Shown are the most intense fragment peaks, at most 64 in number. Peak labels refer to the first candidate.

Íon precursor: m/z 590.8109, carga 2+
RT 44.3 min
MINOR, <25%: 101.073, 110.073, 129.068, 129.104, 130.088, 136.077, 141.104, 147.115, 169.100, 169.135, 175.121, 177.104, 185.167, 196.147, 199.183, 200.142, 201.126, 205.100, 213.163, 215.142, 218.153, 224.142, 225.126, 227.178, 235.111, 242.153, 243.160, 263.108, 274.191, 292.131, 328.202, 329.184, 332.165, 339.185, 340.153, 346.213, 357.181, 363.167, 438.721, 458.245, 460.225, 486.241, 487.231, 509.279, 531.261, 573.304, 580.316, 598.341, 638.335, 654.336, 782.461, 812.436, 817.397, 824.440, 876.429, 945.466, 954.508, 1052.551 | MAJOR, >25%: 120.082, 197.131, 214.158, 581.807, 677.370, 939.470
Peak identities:
  101.073 a1
  120.082 immonium F
  129.104 y1-18
  130.088 y1-17
  136.077 immonium Y
  141.104 internal PA-28
  147.115 y1
  169.100 internal PA
  200.142 y2-18
  201.126 y2-17
  214.158 a2
  218.153 y2
  224.142 b2-18
  225.126 b2-17
  235.111 internal AY
  242.153 b2
  263.108 internal DF
  292.131 internal YQ
  328.202 y3-18
  329.184 a3
  332.165 internal PAY
  339.185 y6^2
  340.153 b3-17
  346.213 y3
  357.181 b3
  460.225 internal PAYQ
  486.241 b4-18
  509.279 y4
  531.261 internal PAYQA
  580.316 y5
  581.807 parent-18^2
  654.336 b6-18
  677.370 y6
  817.397 b7-18
  824.440 y7
  939.470 y8
  945.466 b8-18
  1052.551 y9
ID: QLDFPAYQAK - 0.99
Theoretical neutral mass: 1179.5924 Da; Explained intensity: 76%; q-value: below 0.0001; Stretches of unproven order: none

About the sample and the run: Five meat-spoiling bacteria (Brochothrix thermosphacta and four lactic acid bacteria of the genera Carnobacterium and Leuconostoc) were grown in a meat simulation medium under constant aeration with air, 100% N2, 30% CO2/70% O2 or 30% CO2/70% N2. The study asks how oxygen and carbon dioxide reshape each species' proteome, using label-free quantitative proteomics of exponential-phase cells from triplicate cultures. Experimental condition: material: bacterial cells; medium: meat simulation medium; time: exponential growth phase. The digest was prepared with trypsin. The mass spectrometer used was Q Exactive HF-X, with HCD as the fragmentation method.